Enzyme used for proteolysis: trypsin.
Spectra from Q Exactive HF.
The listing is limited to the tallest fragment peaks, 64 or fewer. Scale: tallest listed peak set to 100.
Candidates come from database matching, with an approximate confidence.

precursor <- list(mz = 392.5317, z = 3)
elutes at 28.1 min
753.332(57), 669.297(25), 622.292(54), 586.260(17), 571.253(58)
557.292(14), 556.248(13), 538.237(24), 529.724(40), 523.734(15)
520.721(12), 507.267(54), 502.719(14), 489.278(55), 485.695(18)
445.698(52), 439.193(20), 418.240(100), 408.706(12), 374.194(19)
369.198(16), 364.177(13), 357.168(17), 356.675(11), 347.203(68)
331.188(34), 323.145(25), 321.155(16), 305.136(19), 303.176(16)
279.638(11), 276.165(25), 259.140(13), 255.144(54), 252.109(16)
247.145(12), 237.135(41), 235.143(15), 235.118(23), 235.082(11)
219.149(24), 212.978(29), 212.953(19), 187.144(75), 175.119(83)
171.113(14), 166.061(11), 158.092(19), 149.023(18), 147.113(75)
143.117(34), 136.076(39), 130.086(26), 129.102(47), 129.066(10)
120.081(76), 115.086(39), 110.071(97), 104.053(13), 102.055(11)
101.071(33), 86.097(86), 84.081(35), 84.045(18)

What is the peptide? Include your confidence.
1) VHSDFTAAATR (0.99)

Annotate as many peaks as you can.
{"418.240": "y_4", "110.071": "immonium H", "175.119": "y_1", "120.081": "immonium F", "347.203": "y_3", "489.278": "y_5", "237.135": "b_2", "669.297": "b_6-H2O", "276.165": "y_2", "439.193": "b_4", "158.092": "y_1-NH3", "586.260": "b_5", "369.198": "y_7^2", "259.140": "y_2-NH3"}

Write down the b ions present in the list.
b2, b4 and b5.

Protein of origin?
Clustered mitochondria protein homolog (CLUH, A0A3Q1LJJ5), residues 578 to 588.

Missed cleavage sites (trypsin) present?
None present.